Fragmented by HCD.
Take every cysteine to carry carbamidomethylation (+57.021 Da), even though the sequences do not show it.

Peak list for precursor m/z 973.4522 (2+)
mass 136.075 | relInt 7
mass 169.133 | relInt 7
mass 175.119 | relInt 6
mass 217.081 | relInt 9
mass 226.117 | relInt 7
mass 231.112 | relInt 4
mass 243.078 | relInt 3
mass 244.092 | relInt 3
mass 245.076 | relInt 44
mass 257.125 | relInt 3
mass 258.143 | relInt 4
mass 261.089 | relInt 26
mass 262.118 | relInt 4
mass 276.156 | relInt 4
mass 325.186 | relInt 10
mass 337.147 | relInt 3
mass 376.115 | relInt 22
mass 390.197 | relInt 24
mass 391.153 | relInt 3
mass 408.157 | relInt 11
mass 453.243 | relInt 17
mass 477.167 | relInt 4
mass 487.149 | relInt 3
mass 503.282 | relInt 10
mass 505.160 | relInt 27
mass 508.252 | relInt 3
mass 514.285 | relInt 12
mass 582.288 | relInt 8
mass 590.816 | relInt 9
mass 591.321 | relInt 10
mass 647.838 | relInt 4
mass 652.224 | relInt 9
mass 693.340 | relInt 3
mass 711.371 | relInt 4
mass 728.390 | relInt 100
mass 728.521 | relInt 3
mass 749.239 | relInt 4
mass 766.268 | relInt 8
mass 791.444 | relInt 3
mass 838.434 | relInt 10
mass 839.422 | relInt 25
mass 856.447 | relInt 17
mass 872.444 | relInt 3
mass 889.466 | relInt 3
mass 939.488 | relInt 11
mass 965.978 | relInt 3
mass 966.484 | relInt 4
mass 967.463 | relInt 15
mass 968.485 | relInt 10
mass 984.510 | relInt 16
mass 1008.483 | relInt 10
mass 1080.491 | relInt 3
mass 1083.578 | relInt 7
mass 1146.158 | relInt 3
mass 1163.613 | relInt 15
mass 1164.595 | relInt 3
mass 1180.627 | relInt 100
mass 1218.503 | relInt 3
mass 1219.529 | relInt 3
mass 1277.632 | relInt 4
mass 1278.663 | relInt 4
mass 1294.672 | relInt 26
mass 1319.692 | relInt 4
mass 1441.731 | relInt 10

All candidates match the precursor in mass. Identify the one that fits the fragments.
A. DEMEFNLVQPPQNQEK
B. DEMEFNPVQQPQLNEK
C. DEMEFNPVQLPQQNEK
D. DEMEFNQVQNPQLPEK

B, namely DEMEFNPVQQPQLNEK. The b and y ions that match come to 12 for A, 18 for B, 15 for C and 11 for D.

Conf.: very strong, 99%
Ion assignments:
276.156: y2
390.197: y3
503.282: y4
728.390: y6
856.447: y7
984.510: y8
1083.578: y9
1180.627: y10
590.816: y10++
1294.672: y11
647.838: y11++
1441.731: y12
245.076: b2
376.115: b3
505.160: b4
652.224: b5
766.268: b6
1218.503: b10
258.143: y2-H2O
711.371: y6-NH3
838.434: y7-H2O
839.422: y7-NH3
966.484: y8-H2O
1163.613: y10-NH3
1277.632: y11-NH3
487.149: b4-H2O
749.239: b6-NH3
217.081: a2
477.167: a4
226.117: int QP
243.078: int EM-H2O
244.092: int NE
257.125: int QQ
261.089: int EM
262.118: int FN
325.186: int PVQ
408.157: int MEF
453.243: int PVQQ
582.288: int PQLNE
591.321: y10++ M+1